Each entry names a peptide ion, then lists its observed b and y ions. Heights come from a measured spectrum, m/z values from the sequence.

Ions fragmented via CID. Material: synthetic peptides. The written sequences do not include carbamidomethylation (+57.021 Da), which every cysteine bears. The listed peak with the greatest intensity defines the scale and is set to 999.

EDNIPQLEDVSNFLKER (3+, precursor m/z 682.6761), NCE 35
- 787.912|999 [y13++]
- 901.476|30 [y15++]
- 472.204|20 [b4+]
- 359.120|10 [b3+]
- 844.454|10 [y14++]

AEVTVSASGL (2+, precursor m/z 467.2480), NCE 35
- 533.293|999 [y6+]
- 347.193|856 [y4+]
- 401.203|311 [b4+]
- 733.409|272 [y8+]
- 802.394|246 [b9+]
- 634.341|182 [y7+]
- 201.087|130 [b2+]
- 434.225|91 [y5+]
- 587.304|78 [b6+]
- 132.102|39 [y1+]
- 500.271|26 [b5+]
- 276.155|13 [y3+]
- 658.341|13 [b7+]

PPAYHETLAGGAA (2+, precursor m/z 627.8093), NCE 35
- 583.285|999 [b12++]
- 547.767|789 [b11++]
- 980.484|170 [b9+]
- 490.745|140 [b9++]
- 519.256|120 [b10++]
- 909.446|110 [b8+]
- 455.227|60 [b8++]
- 796.362|50 [b7+]
- 1094.526|50 [b11+]
- 560.304|40 [y7+]
- 566.272|40 [b5+]
- 695.315|40 [b6+]
- 1037.505|40 [b10+]
- 346.172|30 [y5+]
- 579.283|30 [y12++]
- 275.135|20 [y4+]
- 398.685|20 [b7++]
- 459.256|20 [y6+]
- 689.346|20 [y8+]
- 826.405|20 [y9+]
- 429.213|10 [b4+]

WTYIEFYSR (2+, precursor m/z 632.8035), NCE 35
- 977.473|999 [y7+]
- 701.325|549 [y5+]
- 814.409|380 [y6+]
- 572.283|350 [y4+]
- 288.134|210 [b2+]
- 425.214|180 [y3+]
- 564.282|140 [b4+]
- 451.198|110 [b3+]
- 262.151|100 [y2+]
- 693.324|90 [b5+]
- 1078.520|90 [y8+]
- 489.240|70 [y7++]
- 840.393|50 [b6+]
- 1003.456|40 [b7+]
- 1090.488|20 [b8+]
- 539.764|10 [y8++]

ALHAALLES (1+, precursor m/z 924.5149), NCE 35
- 819.472|999 [b8+]
- 690.430|629 [b7+]
- 577.346|330 [b6+]
- 464.262|90 [b5+]
- 740.394|70 [y7+]
- 393.224|50 [b4+]
- 322.187|20 [b3+]
- 532.298|20 [y5+]
- 603.335|10 [y6+]

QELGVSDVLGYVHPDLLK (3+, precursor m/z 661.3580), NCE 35
- 728.396|999 [y13++]
- 806.441|320 [y15++]
- 729.341|240 [b7+]
- 862.983|240 [y16++]
- 411.248|170 [y7++]
- 722.420|130 [y6+]
- 585.361|120 [y5+]
- 777.930|100 [y14++]
- 627.366|90 [y11++]
- 1041.573|90 [y9+]
- 521.290|70 [y9++]
- 684.880|70 [y12++]
- 821.488|70 [y7+]
- 577.832|50 [y10++]
- 373.281|40 [y3+]
- 361.713|30 [y6++]
- 984.551|30 [y8+]
- 258.108|20 [b2+]
- 371.193|20 [b3+]
- 492.779|20 [y8++]
- 918.481|20 [b17++]
- 527.282|10 [b5+]
- 805.396|10 [b15++]
- 927.504|10 [y17++]
- 1154.657|10 [y10+]

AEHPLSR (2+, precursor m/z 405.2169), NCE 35
- 305.177|999 [y5++]
- 472.288|989 [y4+]
- 338.146|360 [b3+]
- 609.347|130 [y5+]
- 375.235|80 [y3+]
- 201.087|40 [b2+]
- 236.648|40 [y4++]
- 369.698|30 [y6++]
- 175.119|20 [y1+]
- 262.151|20 [y2+]
- 548.283|20 [b5+]

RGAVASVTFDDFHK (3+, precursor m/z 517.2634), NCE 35
- 455.272|999 [b5+]
- 641.373|579 [b7+]
- 661.294|470 [y5+]
- 808.362|460 [y6+]
- 909.410|400 [y7+]
- 542.305|360 [b6+]
- 702.339|320 [b13++]
- 371.714|260 [b8++]
- 404.685|260 [y6++]
- 742.421|160 [b8+]
- 502.762|120 [b10++]
- 504.743|120 [y8++]
- 384.235|100 [b4+]
- 546.267|100 [y4+]
- 431.240|90 [y3+]
- 668.830|80 [y12++]
- 445.248|50 [b9++]
- 271.656|40 [b6++]
- 273.637|40 [y4++]
- 331.151|40 [y5++]
- 548.259|40 [y9++]
- 284.172|30 [y2+]
- 285.167|30 [b3+]
- 560.275|30 [b11++]
- 583.777|30 [y10++]
- 633.312|30 [y11++]
- 633.809|30 [b12++]
- 216.124|20 [y3++]
- 321.190|20 [b7++]
- 697.341|20 [y13++]
- 1004.516|20 [b10+]
- 1008.479|20 [y8+]
- 1266.611|20 [b12+]
- 889.489|10 [b9+]
- 1119.543|10 [b11+]

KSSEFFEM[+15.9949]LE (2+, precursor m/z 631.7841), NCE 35
- 558.258|999 [b9++]
- 1002.424|939 [b8+]
- 1115.508|779 [b9+]
- 726.346|699 [b6+]
- 579.277|539 [b5+]
- 684.291|470 [y5+]
- 855.388|440 [b7+]
- 537.222|410 [y4+]
- 261.145|390 [y2+]
- 501.715|370 [b8++]
- 831.359|290 [y6+]
- 408.180|270 [y3+]
- 432.209|210 [b4+]
- 960.402|40 [y7+]
- 1047.434|40 [y8+]
- 303.166|20 [b3+]
- 216.134|10 [b2+]
- 1134.466|10 [y9+]